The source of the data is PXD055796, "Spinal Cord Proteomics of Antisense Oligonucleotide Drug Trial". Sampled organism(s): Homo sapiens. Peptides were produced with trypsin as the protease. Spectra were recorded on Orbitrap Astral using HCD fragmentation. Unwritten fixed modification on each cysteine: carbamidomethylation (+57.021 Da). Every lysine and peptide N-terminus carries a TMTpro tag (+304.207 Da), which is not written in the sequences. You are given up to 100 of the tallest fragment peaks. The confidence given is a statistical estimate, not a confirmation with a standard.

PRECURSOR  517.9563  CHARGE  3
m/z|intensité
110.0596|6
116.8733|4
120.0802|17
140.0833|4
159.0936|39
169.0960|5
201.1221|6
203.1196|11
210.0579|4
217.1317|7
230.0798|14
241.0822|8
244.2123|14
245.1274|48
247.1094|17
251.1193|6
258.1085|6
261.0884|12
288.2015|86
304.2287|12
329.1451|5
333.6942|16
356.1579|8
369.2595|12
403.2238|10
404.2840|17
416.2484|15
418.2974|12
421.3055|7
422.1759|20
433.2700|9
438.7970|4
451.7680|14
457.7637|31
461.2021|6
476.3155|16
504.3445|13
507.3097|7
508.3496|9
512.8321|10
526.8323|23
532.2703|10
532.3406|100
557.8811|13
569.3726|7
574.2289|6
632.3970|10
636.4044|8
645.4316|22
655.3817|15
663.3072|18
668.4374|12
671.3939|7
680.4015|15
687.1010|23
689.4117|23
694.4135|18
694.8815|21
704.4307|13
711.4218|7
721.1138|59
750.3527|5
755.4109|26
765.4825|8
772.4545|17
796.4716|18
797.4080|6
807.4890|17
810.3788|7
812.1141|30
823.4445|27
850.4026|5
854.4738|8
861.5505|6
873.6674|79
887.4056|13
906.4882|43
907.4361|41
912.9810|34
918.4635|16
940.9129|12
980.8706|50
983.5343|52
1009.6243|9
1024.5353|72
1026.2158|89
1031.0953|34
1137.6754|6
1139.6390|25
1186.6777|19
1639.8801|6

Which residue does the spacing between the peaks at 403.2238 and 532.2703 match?
The peaks are 129.0465 apart, matching glutamate (E) with residue mass 129.0426.

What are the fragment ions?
{"288.2015": "y(2)", "403.2238": "y(3)", "532.2703": "y(4)", "663.3072": "y(5)", "810.3788": "y(6)", "907.4361": "y(7)", "404.2840": "b(1)", "532.3406": "b(2)", "645.4316": "b(3)", "504.3445": "a(2)", "120.0802": "imm. F"}

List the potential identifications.
VQLPFMEDLR 0.99

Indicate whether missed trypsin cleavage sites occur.
Missed sites: 0.

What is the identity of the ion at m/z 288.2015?
You are looking at y(2) at m/z 288.2015, which corresponds to the last 2 residues (LR), charge 1+.